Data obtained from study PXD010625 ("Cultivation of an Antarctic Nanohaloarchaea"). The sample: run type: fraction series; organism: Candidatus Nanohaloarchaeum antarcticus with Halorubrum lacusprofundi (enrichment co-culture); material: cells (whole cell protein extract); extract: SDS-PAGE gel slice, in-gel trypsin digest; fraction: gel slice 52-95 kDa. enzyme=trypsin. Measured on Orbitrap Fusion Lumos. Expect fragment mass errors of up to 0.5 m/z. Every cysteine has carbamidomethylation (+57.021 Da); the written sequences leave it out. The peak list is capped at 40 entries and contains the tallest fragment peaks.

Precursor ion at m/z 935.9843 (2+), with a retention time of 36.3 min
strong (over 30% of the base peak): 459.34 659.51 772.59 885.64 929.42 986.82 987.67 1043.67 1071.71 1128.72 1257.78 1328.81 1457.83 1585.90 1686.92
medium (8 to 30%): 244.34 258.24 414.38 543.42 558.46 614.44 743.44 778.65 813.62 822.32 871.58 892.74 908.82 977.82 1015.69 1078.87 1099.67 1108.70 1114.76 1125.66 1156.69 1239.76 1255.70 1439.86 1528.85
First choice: SPTGAEAEGWLITVGGTPK - 99%
Chemical formula: C83H131N21O28 | Error: +3.6 ppm | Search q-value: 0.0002 | Observed mass: 1869.954 Da
Fragment ions: 1128.72: y11, 1328.81: y13, 1257.78: y12, 1457.83: y14, 659.51: y7, 885.64: y9, 1585.90: y16, 772.59: y8, 459.34: y5, 1071.71: y10, 1686.92: y17, 614.44: b7, 1528.85: y15, 543.42: b6, 1099.67: b11, 414.38: b5, 558.46: y6, 1439.86: y14-H2O, 743.44: b8, 244.34: y2, 1239.76: y12-H2O, 258.24: a3, 892.74: y18(2+)